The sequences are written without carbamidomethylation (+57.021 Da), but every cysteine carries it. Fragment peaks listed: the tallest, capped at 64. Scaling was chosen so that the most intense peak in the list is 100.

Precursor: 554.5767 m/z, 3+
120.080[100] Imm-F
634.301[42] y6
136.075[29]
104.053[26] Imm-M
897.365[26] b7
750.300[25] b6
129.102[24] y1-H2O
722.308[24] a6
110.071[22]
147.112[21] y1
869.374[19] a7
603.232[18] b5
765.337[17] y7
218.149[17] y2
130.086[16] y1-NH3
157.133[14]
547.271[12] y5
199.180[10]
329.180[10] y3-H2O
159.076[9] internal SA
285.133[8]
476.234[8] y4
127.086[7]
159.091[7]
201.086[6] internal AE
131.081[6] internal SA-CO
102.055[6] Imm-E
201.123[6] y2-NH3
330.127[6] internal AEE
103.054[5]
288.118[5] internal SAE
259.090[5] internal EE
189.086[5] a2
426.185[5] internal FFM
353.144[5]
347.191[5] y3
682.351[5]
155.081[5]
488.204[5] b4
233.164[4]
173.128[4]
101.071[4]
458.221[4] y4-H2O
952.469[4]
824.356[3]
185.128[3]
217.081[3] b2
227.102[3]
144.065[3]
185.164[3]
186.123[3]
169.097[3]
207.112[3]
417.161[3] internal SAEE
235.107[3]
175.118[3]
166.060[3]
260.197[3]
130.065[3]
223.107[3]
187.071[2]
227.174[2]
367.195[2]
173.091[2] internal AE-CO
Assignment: DTDRDFFMSAEEAK, probability 0.99
Mass error: +2.6 ppm
Matched intensity: 73%
Backbone bonds with an ion: 11 of 13
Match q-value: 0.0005
Precursor neutral mass: 1660.708 Da

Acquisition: Digestion was done with trypsin. Which instrument? Q Exactive. Peaks come from MaxQuant's processed lists, in which most multiply charged fragments are given as 1+.